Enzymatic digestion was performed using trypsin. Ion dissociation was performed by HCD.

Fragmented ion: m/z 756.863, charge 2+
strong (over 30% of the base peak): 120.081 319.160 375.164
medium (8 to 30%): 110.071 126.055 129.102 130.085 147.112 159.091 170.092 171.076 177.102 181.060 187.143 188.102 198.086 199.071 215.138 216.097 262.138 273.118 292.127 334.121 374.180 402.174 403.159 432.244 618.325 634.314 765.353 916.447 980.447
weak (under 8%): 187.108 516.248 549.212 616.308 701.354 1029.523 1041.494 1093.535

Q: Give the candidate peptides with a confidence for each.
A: QSGFLSQM[Oxidation]WIGDK
Certainty: 0.99

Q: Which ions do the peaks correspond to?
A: [(147.112, "y1+"), (262.138, "y2+"), (319.160, "y3+"), (432.244, "y4+"), (618.325, "y5+"), (765.353, "y6+"), (980.447, "y8+"), (1093.535, "y9+"), (216.097, "b2+"), (273.118, "b3+"), (129.102, "y1-H2O+"), (130.085, "y1-NH3+"), (701.354, "y6-CH4SO+"), (374.180, "y6-H2O++"), (916.447, "y8-CH4SO+"), (198.086, "b2-H2O+"), (199.071, "b2-NH3+"), (402.174, "b4-H2O+"), (403.159, "b4-NH3+"), (516.248, "b5-NH3+"), (188.102, "a2+"), (292.127, "SGF internal"), (334.121, "M[Oxidation]W internal"), (549.212, "SQM[Oxidation]W internal"), (120.081, "immonium F"), (159.091, "immonium W")]